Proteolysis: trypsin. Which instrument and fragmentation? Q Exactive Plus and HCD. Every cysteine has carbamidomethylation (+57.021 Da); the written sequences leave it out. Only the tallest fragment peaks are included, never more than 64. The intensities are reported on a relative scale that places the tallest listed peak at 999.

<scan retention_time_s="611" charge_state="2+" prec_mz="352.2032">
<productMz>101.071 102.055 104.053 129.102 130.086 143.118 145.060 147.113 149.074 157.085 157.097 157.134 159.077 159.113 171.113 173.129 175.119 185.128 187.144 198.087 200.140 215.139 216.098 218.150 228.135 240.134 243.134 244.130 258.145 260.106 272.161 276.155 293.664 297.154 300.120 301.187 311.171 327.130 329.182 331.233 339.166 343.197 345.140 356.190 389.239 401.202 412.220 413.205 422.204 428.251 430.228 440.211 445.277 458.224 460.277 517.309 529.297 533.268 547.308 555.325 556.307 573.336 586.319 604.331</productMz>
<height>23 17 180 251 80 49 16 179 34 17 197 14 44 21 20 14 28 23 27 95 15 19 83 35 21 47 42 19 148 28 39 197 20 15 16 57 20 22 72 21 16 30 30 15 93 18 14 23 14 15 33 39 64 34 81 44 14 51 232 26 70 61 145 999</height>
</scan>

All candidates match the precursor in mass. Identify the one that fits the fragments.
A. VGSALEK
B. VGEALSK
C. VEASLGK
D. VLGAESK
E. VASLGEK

A
Totals of matched b and y ions: 9 for A, 4 for B, 2 for C, 2 for D and 6 for E.

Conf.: confident, 99%
Fragment annotation:
- y1, 147.113
- y2, 276.155
- y3, 389.239
- y4, 460.277
- y5, 547.308
- y6, 604.331
- b2, 157.097
- b3, 244.130
- b5, 428.251
- y1-NH3, 130.086
- y2-H2O, 258.145
- y5-H2O, 529.297
- y6-H2O, 586.319
- y6-H2O²⁺, 293.664
- b4-H2O, 297.154
- a2, 129.102
- p-H2O²⁺, 343.197
- int GS, 145.060
- int AL-CO, 157.134
- int SA, 159.077
- int AL, 185.128
- int GSA-H2O, 198.087
- int LE-CO, 215.139
- int GSA, 216.098
- int LE, 243.134
- int SAL, 272.161
- int GSAL, 329.182
- int SALE, 401.202
- immonium E, 102.055